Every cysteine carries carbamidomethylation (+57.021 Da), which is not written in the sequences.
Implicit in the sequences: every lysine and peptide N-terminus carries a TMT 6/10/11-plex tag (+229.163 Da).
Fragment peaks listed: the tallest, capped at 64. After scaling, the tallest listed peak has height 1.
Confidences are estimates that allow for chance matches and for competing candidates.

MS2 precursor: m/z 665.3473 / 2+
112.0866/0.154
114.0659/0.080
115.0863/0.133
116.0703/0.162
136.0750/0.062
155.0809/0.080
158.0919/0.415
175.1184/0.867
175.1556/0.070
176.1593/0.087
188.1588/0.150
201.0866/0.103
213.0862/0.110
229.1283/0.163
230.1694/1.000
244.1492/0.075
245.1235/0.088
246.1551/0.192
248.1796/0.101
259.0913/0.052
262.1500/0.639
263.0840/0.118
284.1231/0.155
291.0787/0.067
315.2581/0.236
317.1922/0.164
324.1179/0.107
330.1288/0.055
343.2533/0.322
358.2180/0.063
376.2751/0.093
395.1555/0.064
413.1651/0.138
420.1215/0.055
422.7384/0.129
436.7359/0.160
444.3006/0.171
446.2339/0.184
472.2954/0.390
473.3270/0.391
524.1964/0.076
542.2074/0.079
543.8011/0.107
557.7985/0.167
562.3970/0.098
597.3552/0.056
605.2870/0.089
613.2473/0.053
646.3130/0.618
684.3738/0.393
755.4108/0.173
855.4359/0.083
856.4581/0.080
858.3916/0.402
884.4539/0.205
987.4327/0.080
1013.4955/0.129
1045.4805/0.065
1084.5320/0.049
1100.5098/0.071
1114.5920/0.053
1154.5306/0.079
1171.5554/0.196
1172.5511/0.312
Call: LEPDAEEAAR 0.99
PTMs: only the fixed ones
Molecular formula: C53[13C]4H93N14[15N]O21
Calculated monoisotopic mass: 1328.6775 Da
Intensity explained: 62%
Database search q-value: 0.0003
Source protein: Transient receptor potential cation channel subfamily M member 4 (TRPM4, Q8TD43)
Protein positions: 602-611
Precursor neutral mass: 1328.680 Da
Residues whose order the peaks leave open: P3-D4
Identified fragments:
* 175.1184 = y1 +R
* 246.1551 = y2 +A
* 317.1922 = y3 +A
* 446.2339 = y4 +E
* 646.3130 = y6 +AE
* 858.3916 = y8 +PD
* 987.4327 = y9 +E
* 343.2533 = b1 +L
* 472.2954 = b2 +E
* 684.3738 = b4 +PD
* 755.4108 = b5 +A
* 884.4539 = b6 +E
* 1013.4955 = b7 +E
* 1084.5320 = b8 +A
* 158.0919 = y1-NH3
* 229.1283 = y2-NH3
* 315.2581 = a1
* 444.3006 = a2
* 856.4581 = a6
* 201.0866 = internal AE
* 213.0862 = internal PD
* 259.0913 = internal EE
* 284.1231 = internal PDA
* 330.1288 = internal AEE
* 413.1651 = internal EPDA
* 542.2074 = internal PDAEE
* 613.2473 = internal PDAEEA
* 112.0866 = imm R-NH3
* 230.1694 = intact tag

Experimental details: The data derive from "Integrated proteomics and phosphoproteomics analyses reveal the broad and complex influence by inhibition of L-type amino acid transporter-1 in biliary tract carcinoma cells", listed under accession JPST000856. The sample is from Homo sapiens. The sample: strain: KKU-213; material: biliary tract cancer cells; extract: whole proteome. For digestion, trypsin was used. Mass spectrometer: Q Exactive.